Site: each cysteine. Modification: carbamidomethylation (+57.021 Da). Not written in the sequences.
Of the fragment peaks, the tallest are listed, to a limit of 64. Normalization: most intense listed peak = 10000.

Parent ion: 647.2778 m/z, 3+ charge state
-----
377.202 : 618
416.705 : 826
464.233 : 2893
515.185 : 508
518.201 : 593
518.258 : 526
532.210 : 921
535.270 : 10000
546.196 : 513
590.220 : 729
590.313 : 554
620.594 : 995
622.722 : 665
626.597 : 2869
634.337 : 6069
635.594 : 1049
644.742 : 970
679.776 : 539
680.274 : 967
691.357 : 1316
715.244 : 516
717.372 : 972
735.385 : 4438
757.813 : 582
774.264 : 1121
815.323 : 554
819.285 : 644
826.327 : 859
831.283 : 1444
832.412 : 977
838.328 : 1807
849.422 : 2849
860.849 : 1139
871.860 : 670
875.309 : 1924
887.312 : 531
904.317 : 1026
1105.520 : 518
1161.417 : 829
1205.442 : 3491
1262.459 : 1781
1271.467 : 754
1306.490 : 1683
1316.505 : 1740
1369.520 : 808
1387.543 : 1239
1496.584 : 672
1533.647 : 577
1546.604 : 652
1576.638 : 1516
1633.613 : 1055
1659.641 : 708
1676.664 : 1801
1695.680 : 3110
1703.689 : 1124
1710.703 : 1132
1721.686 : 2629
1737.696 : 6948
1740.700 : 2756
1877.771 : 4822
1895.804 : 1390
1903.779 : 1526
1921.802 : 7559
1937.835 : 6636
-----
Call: TVYSNDGGSWNTVASTEK and an aluminium ion in place of three protons (+23.958 Da), position not fixed by the fragments, probability 40%
Marked peaks:
y5 535.270
y6 634.337
y7 735.385
b11 1205.442
y4 464.233
y8 849.422
y16-18 1721.686
b12 1306.490
y15 1576.638
b13-18 1387.543
y7-18 717.372
y8-17^2 416.705
b15-17 1546.604
y3 377.202
y13-17^2 679.776
b9-18 887.312
y9^2 518.258
y10-17 1105.520

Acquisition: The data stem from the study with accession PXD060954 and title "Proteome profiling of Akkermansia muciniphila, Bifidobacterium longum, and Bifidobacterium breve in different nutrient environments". The origin of the sample is Akkermansia muciniphila ATCC BAA-835. The study asks how glycans shape growth and protein expression of Akkermansia muciniphila, Bifidobacterium breve and Bifidobacterium longum in monoculture and pairwise co-culture. Cultures were grown anaerobically for 24 h in BHI base medium alone or with glucose + N-acetylglucosamine, mucin or arabinoxylan, with three biological replicates each, and analysed by label-free proteomics. Experimental condition: strain: ATCC BAA-835; treatment: monoculture; medium: BHI base medium; material: cell pellet; time: 24 h. The proteins underwent trypsin digestion. The instrument was timsTOF Pro.